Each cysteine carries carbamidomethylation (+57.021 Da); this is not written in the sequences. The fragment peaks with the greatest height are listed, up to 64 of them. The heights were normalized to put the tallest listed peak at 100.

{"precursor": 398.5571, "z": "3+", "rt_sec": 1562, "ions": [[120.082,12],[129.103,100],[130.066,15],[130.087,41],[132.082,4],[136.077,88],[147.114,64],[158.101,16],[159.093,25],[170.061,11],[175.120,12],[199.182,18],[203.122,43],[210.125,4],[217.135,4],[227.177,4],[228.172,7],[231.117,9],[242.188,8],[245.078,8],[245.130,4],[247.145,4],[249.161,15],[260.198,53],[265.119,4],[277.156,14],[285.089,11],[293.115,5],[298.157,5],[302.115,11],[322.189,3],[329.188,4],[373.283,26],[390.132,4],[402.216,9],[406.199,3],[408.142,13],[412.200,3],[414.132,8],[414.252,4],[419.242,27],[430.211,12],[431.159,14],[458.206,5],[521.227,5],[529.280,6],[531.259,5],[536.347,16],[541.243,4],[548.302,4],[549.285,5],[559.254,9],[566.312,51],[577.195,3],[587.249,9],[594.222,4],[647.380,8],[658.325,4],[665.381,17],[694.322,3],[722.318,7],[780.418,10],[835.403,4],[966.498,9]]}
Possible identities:
- VKWDEYLLK, 99%
Modified residues: none
Elemental formula: C58H88N12O15
Precursor error: +0.2 ppm
Backbone bonds with an ion: 7 of 8
Measured neutral mass: 1192.649 Da
Stretches of unproven order: V1-K2
Interpreted peaks:
129.10,y1-H2O
130.09,y1-NH3
136.08,immonium Y
147.11,y1
159.09,immonium W
199.18,int LL-CO
227.18,int LL
228.17,b2
242.19,y2-H2O
245.08,int DE
249.16,int YL-CO
260.20,y2
265.12,int EY-CO
277.16,int YL
293.12,int EY
302.12,int WD
373.28,y3
390.13,int DEY-H2O
406.20,int EYL
408.14,int DEY
414.25,b3
430.21,int KWD
431.16,int WDE
521.23,int DEYL
529.28,b4
536.35,y4
559.25,int KWDE
594.22,int WDEY
647.38,y5-H2O
658.33,b5
780.42,y6
966.50,y7

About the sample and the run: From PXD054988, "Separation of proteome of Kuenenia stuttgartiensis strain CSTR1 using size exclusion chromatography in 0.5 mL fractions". The sample was obtained from Candidatus Kuenenia stuttgartensis. Conditions of this sample: run type: fraction series; strain: CSTR1; material: cell extract; extract: size exclusion fraction F3 (0.5 mL); fraction: F3. The enzyme used for digestion was trypsin. Instrument: Orbitrap Fusion, HCD.